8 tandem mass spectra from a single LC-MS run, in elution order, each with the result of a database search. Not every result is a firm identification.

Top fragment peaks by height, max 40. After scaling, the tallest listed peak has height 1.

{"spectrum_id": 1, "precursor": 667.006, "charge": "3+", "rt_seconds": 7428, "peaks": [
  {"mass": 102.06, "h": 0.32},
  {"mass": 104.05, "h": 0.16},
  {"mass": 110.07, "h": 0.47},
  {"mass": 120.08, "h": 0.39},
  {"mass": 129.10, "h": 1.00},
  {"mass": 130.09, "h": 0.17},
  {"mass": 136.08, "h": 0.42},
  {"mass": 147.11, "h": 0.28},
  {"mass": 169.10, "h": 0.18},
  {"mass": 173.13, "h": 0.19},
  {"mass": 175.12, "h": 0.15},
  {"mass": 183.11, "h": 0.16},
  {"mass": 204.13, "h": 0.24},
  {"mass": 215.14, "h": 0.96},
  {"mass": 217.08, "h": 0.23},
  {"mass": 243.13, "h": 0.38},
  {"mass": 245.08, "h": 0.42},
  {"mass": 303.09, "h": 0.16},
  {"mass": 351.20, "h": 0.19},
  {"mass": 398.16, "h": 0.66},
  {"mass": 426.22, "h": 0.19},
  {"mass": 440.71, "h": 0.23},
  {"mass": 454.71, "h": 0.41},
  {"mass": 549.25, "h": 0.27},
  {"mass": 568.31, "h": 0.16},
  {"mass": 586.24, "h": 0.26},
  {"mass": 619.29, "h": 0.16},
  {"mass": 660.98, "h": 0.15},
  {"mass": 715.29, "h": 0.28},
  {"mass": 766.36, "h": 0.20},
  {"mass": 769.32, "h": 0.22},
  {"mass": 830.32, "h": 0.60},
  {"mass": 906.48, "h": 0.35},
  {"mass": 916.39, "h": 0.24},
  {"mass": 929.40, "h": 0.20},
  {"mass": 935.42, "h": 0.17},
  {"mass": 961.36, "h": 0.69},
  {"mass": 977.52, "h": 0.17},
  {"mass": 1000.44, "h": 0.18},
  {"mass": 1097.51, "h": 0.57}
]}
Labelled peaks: 129.10 is y1-H2O, 398.16 is b7²⁺, 110.07 is imm H, 454.71 is b8²⁺, 906.48 is y8, 147.11 is y1, 977.52 is y9, 130.09 is y1-NH3, 104.05 is imm M
Plausible peptides: {"SHSTHMNILAPTVMMISK selected as M+1": "80%"}

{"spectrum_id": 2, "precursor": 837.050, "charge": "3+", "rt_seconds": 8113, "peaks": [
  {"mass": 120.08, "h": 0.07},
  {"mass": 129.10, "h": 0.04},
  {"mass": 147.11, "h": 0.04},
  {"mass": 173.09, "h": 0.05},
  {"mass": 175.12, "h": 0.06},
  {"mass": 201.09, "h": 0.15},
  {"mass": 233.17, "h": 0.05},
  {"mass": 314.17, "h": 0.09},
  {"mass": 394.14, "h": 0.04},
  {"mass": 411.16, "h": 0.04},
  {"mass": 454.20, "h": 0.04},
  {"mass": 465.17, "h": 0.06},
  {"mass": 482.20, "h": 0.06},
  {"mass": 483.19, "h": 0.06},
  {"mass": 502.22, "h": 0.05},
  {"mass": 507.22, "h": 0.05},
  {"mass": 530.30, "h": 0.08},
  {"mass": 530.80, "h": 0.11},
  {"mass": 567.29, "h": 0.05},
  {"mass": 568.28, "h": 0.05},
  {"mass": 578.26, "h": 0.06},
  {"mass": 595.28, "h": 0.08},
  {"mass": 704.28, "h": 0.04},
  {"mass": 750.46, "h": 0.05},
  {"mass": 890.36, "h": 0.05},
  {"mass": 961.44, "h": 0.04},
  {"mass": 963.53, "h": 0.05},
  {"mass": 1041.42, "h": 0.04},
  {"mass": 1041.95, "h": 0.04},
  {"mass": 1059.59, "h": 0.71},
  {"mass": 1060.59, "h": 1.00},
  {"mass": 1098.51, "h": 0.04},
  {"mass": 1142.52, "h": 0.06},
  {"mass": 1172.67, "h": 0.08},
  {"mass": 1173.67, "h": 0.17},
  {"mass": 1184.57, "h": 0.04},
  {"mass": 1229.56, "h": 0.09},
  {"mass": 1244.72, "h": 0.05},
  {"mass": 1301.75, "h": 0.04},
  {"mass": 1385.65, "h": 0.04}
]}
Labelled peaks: 201.09 is b2, 314.17 is b3, 1229.56 is y10, 120.08 is imm F, 1142.52 is y9, 173.09 is a2, 961.44 is y17²⁺, 129.10 is y1-H2O, 1385.65 is y12, 147.11 is y1
Plausible peptides: {"AEILC(cam)MGNSFGVSPTMDKEYMK selected as M+1": "90%"}

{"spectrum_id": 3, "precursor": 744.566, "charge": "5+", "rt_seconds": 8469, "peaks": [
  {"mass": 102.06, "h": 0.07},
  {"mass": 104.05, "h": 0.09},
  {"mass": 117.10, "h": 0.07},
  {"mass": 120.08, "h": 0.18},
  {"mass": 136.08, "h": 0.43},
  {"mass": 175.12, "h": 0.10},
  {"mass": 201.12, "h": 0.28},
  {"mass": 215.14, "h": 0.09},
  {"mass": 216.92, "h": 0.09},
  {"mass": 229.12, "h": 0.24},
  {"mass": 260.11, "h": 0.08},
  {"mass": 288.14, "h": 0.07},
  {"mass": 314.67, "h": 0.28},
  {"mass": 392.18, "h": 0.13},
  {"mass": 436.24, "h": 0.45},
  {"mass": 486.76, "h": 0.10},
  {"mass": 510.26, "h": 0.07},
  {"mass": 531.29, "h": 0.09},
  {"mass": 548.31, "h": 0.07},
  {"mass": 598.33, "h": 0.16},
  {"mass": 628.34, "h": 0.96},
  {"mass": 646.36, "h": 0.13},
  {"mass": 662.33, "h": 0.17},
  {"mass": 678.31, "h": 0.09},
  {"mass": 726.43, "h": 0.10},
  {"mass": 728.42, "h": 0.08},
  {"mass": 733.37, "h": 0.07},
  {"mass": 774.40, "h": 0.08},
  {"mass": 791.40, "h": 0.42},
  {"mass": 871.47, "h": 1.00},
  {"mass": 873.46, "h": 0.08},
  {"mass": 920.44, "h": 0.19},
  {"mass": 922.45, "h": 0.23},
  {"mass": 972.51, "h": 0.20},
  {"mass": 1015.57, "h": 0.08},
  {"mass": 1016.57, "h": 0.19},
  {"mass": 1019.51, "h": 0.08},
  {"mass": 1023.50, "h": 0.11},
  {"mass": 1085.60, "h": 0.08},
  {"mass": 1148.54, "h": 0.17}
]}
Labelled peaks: nothing assigned
Plausible peptides: unidentified

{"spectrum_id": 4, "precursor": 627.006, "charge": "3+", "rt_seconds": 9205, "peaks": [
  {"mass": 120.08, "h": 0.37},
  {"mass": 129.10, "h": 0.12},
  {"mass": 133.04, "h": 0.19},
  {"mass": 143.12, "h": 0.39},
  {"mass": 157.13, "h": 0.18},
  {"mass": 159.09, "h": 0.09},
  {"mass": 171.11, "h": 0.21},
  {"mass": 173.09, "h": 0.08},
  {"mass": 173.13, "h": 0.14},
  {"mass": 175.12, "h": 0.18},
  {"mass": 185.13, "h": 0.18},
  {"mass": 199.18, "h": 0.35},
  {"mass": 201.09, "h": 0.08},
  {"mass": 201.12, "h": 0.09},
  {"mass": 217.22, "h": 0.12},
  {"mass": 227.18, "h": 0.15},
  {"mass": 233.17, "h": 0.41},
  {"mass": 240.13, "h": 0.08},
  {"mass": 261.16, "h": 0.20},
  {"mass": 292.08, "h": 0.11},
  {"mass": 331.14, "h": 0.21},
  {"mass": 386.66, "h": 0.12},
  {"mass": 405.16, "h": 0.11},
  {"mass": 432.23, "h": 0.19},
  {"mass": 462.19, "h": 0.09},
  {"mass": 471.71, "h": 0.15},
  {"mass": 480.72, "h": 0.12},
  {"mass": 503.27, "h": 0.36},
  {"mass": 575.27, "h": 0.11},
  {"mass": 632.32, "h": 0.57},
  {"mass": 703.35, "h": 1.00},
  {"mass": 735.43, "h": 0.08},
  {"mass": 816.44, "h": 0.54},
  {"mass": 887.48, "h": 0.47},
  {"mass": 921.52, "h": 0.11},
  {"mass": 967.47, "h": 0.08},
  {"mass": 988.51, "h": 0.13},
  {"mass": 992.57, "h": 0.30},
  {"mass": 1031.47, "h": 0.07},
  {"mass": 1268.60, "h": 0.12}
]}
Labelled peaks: nothing assigned
Plausible peptides: no reliable match

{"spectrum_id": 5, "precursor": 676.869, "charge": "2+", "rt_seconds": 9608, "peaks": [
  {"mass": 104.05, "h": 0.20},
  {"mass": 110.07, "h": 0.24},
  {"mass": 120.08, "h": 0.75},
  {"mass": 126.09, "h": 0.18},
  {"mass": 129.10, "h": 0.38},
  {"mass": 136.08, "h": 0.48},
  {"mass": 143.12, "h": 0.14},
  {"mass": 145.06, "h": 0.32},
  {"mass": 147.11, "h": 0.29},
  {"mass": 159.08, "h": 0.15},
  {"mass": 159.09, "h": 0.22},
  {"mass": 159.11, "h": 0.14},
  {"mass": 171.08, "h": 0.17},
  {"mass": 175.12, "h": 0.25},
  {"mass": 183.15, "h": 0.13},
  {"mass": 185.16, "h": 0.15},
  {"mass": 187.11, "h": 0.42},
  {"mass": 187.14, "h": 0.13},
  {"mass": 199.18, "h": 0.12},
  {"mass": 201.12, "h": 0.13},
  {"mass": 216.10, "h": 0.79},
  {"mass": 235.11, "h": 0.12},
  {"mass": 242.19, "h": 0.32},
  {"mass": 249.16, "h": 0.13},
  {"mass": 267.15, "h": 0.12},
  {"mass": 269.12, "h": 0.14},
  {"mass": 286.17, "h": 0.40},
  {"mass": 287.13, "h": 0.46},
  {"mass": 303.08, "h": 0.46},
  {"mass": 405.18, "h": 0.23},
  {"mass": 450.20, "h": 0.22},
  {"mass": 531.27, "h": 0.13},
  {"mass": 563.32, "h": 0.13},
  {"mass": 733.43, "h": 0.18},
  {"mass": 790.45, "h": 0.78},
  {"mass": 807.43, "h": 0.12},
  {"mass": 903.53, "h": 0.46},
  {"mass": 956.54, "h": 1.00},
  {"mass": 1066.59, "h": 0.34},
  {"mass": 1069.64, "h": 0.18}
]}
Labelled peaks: 216.10 is b3, 790.45 is y8, 136.08 is imm Y, 287.13 is b4, 903.53 is y9, 129.10 is y1-H2O, 1066.59 is y10, 145.06 is b2, 242.19 is y2-H2O, 147.11 is y1, 450.20 is b5, 733.43 is y7, 269.12 is b4-H2O, 563.32 is y5
Plausible peptides: {"SGAAYIGGICSLLK": "99%"}

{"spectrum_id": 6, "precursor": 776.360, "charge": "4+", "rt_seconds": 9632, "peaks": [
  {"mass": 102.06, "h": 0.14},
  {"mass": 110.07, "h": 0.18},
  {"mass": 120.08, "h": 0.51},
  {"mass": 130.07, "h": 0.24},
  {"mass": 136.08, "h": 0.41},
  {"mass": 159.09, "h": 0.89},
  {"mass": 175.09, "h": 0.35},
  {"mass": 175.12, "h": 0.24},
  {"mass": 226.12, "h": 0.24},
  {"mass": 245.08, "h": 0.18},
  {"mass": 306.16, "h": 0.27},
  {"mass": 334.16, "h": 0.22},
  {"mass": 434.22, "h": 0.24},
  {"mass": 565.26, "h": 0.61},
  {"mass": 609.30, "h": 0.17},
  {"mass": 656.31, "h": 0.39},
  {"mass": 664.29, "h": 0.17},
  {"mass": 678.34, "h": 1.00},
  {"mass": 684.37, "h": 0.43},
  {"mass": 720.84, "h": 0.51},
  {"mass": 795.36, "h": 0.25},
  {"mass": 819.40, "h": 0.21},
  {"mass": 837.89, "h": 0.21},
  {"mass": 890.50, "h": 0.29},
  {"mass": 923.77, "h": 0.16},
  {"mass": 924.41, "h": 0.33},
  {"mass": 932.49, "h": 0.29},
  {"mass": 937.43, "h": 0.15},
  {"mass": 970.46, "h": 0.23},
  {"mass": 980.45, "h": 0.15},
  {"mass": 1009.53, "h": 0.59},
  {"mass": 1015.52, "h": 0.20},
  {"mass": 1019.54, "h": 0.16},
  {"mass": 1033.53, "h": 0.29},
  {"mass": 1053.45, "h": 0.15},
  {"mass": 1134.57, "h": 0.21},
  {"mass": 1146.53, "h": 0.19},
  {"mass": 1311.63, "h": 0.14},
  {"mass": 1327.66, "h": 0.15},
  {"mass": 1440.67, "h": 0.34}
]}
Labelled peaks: 159.09 is imm W, 1009.53 is y9, 120.08 is imm F, 684.37 is y6, 970.46 is y16²⁺, 110.07 is imm H, 102.06 is imm E
Plausible peptides: {"STSGP(ox)GMPMNWPQFEEWNPDLPHTTTK selected as M+1": "35%", "FWEVISDEHGIDPTGSYHGDSDLQLER": "15%", "STSGPGMPM(ox)NWPQFEEWNPDLPHTTTK selected as M+1": "5%", "STSGPGM(ox)PMNWPQFEEWNPDLPHTTTK selected as M+1": "5%"}

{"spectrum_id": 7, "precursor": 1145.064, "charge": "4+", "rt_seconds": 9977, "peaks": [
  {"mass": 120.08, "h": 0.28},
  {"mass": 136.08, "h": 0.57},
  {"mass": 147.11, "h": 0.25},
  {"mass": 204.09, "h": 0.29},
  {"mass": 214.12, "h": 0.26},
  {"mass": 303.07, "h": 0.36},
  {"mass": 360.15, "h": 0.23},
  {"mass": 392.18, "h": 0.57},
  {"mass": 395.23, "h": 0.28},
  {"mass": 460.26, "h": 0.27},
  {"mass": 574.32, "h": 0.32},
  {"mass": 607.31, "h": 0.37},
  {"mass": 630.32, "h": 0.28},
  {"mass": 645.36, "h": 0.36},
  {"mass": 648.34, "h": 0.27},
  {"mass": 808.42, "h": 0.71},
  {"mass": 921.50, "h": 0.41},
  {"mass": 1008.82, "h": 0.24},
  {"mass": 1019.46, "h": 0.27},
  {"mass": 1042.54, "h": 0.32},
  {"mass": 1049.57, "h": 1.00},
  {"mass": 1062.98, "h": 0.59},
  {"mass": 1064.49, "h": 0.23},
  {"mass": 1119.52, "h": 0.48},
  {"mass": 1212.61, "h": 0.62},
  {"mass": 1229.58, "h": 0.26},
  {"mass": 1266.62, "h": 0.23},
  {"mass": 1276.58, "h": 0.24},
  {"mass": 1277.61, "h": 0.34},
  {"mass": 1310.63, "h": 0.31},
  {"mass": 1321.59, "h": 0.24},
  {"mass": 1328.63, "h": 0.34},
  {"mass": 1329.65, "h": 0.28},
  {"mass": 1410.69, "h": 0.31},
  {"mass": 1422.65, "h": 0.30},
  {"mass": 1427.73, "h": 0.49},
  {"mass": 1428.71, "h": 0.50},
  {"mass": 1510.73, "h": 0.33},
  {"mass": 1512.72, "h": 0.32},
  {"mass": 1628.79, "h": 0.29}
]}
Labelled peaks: nothing assigned
Plausible peptides: {"PPDSGLHSLTVKPASGSQTLC(cam)AC(cam)TDC(cam)GQVATNRTDLEIHVKR": "25%", "TYTSVGPTYSTAVLNC(cam)LKNLDLWC(cam)FDVFSLNQAADDHALR selected as M+1": "20%"}

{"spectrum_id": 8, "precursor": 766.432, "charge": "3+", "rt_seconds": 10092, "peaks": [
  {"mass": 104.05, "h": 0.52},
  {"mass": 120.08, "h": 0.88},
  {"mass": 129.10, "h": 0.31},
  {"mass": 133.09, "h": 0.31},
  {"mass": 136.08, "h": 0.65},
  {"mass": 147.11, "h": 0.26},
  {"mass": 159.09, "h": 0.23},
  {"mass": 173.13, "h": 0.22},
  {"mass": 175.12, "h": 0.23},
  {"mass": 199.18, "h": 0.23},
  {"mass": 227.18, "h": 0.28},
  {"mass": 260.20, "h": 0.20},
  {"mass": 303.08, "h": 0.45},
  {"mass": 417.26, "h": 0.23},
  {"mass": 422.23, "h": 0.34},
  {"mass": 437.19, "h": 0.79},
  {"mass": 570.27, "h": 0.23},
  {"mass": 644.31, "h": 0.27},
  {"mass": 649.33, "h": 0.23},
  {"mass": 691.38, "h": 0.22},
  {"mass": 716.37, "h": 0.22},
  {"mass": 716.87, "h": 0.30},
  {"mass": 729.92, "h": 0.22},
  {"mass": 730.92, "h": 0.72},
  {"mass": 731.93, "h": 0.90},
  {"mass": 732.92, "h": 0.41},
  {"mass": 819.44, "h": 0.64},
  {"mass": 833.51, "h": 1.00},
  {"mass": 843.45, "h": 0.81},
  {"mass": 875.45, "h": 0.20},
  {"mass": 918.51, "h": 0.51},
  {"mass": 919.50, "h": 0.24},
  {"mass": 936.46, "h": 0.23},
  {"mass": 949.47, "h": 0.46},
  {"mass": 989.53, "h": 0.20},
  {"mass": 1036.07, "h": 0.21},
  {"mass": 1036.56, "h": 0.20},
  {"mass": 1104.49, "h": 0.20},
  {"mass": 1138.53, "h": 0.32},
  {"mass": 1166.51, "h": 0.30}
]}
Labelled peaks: 833.51 is y7, 136.08 is imm Y, 104.05 is imm M, 1138.53 is b10, 129.10 is y1-H2O, 147.11 is y1, 936.46 is b8, 417.26 is y7²⁺, 260.20 is y2
Plausible peptides: {"MGLKMLMMMALLVPLVYTIK selected as M+1": "80%"}

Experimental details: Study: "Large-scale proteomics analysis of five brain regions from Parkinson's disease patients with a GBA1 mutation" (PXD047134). organism=Homo sapiens. The sample: material: brain tissue; clinical group: idiopathic Parkinson's disease. Digestion of the proteins employed trypsin. The peptide ions were fragmented by HCD; the mass spectrometer was Q Exactive HF.